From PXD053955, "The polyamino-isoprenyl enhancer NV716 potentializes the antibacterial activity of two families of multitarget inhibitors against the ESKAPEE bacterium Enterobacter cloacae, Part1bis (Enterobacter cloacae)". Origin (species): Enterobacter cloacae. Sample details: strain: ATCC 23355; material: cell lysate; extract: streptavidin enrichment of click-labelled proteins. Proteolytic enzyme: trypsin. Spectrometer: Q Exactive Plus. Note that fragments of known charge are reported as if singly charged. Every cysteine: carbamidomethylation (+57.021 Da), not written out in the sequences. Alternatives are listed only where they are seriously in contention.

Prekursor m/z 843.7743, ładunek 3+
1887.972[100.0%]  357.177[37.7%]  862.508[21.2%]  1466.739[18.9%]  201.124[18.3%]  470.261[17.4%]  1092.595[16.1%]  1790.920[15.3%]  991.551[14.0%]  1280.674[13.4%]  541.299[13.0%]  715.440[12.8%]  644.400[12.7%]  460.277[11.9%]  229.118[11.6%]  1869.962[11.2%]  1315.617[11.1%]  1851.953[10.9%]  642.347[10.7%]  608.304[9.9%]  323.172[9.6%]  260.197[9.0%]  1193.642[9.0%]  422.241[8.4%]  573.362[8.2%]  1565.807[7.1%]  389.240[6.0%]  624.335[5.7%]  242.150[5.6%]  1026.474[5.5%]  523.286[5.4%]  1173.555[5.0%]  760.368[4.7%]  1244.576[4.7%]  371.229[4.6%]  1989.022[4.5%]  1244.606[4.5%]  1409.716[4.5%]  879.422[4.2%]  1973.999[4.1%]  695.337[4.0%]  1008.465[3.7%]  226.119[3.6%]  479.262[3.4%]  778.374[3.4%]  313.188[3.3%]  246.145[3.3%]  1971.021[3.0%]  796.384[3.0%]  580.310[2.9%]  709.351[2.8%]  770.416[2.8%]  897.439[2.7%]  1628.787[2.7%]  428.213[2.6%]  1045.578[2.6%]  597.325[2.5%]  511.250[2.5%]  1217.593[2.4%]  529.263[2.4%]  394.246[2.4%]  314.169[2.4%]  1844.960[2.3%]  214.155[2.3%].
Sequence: DIQLATPPQVGESTTEFAALAELK 99%
Elemental formula: C112H181N27O39
Bonds covered: 20 of 23
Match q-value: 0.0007
Protein: Glycine dehydrogenase (decarboxylating) (gcvP, A0A7H8UD56)
Organism: Enterobacter cloacae
Order taken from the database: D1-I2, P8-Q9, L23-K24
Peak labels:
- 201.124: a(2)
- 214.155: int. IQ-CO
- 226.119: int. PQ
- 229.118: b(2)
- 242.150: int. IQ
- 260.197: y(2)
- 313.188: int. QLA
- 314.169: int. LAE
- 323.172: int. PPQ
- 357.177: b(3)
- 371.229: y(3)-H2O
- 389.240: y(3)
- 422.241: int. PPQV
- 460.277: y(4)
- 470.261: b(4)
- 479.262: int. PPQVG
- 511.250: int. PQVGE
- 523.286: b(5)-H2O
- 541.299: b(5)
- 573.362: y(5)
- 597.325: y(11) 2+
- 608.304: int. PPQVGE
- 624.335: b(6)-H2O
- 642.347: b(6)
- 644.400: y(6)
- 715.440: y(7)
- 862.508: y(8)
- 991.551: y(9)
- 1045.578: b(10)-H2O
- 1092.595: y(10)
- 1193.642: y(11)
- 1280.674: y(12)
- 1409.716: y(13)
- 1466.739: y(14)
- 1565.807: y(15)
- 1790.920: y(17)
- 1869.962: y(18)-H2O
- 1887.972: y(18)
- 1971.021: y(19)-H2O
- 1989.022: y(19)